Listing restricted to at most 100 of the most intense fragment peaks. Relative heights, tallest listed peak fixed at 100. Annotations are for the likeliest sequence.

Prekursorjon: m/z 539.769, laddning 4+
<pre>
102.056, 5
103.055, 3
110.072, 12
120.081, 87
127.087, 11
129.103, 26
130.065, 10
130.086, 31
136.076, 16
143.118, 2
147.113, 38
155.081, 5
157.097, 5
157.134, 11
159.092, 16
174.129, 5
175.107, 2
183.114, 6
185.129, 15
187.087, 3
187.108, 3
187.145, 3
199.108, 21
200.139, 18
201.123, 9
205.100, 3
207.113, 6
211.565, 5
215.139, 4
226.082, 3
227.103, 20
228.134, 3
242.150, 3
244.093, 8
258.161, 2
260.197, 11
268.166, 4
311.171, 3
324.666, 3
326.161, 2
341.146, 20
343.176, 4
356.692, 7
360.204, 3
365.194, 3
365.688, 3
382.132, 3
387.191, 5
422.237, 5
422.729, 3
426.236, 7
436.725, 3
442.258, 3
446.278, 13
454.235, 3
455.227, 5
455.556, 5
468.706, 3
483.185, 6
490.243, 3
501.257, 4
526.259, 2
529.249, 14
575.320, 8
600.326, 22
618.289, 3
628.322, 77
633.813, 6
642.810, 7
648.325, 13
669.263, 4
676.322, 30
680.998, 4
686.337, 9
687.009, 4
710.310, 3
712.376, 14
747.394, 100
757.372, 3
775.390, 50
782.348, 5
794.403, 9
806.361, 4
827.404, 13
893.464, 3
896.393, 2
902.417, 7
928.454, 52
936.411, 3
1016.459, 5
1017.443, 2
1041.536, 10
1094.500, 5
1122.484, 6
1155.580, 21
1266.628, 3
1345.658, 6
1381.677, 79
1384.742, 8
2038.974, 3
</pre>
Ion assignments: 747.394 a6, 120.081 F immonium, 1381.677 y11, 628.322 b5, 928.454 y7, 775.390 b6, 147.113 y1, 130.086 y1-NH3, 129.103 y1-H2O, 600.326 a5, 199.108 int PE-CO, 1155.580 y9, 227.103 int PE, 341.146 int PEN, 200.139 int NI-CO, 159.092 W immonium, 712.376 y5, 529.249 int WRGE, 446.278 y3, 827.404 y6, 110.072 H immonium, 260.197 y2, 1041.536 y8, 686.337 y16^3+, 575.320 y4, 244.093 int EN, 356.692 y5^2+, 642.810 y10^2+, 633.813 y10-H2O^2+, 483.185 int TDHE, 102.056 E immonium, 215.139 int IT, 343.176 int RGE, 2038.974 y16-H2O, 187.145 int IT-CO, 226.082 int EN-H2O, 228.134 int NI, 436.725 b7^2+, 490.243 int RGEF, 442.258 b3, 757.372 b6-H2O, 258.161 a2
Call: VWRGEFPENITDHEWLK (prob. 0.99)
Formula: C100H142N26O28; Matched intensity: 73%; Protein's organism: Bacillus subtilis

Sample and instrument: Taxonomy: Bacillus subtilis subsp. subtilis str. 168. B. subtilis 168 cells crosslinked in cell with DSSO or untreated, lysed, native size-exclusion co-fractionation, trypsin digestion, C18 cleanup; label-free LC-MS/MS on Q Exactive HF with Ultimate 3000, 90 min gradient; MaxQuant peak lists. Experimental condition: strain: 168. Enzyme: trypsin.